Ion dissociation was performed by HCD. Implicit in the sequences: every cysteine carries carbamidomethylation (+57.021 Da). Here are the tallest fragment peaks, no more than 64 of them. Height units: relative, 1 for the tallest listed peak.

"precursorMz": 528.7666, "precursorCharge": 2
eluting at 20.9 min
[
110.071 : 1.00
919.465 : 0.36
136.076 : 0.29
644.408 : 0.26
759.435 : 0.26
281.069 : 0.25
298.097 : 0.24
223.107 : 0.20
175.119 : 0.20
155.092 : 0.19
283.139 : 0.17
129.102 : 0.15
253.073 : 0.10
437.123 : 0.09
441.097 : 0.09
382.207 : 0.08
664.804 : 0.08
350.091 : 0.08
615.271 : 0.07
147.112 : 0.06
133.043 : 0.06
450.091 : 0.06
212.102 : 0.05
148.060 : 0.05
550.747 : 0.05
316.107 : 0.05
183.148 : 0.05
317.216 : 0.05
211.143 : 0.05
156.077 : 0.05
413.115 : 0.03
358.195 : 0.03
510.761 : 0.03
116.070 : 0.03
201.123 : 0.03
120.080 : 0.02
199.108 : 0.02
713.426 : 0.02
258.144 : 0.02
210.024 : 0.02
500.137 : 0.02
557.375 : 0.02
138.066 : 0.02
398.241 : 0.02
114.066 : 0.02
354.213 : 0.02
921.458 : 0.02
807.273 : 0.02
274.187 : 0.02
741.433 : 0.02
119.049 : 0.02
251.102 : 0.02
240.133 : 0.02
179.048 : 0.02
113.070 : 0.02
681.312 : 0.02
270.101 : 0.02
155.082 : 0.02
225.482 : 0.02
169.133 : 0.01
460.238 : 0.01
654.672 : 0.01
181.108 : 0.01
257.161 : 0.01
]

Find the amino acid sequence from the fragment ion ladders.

The 2+ precursor at m/z 528.7666 corresponds to a neutral mass of 1055.519 Da.

Reading from the C-terminal end, the y series starts at water plus a proton (19.018):
y1 175.119: +156.101 = R
y2 274.187: +99.068 = V
y 557.375: +283.188 = unidentified residues
y 644.408: +87.033 = S
y 759.435: +115.027 = a gap consistent with D
y 919.465: +160.030 = C(+57.02)
Gap from the last y ion to MH+: 137.06 = H

What the steps support is HC<115.027>S<283.188>VR; they leave the rest open.

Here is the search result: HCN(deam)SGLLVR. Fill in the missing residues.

N(deam) weighs 115.027, for the gap of 115.027.
GLL weighs 283.190, for the gap of 283.188.
Total: 1055.518 Da calculated, 1055.519 Da from the precursor.

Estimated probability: 99%
Peak annotations: 110.071 (immonium H); 919.465 (y8+); 644.408 (y6+); 759.435 (y7+); 298.097 (b2+); 175.119 (y1+); 133.043 (immonium C(cam)); 258.144 (internal-SGL); 557.375 (y5+); 274.187 (y2+); 240.133 (internal-SGL-H2O); 270.101 (a2+); 460.238 (y8++); 257.161 (y2-NH3+)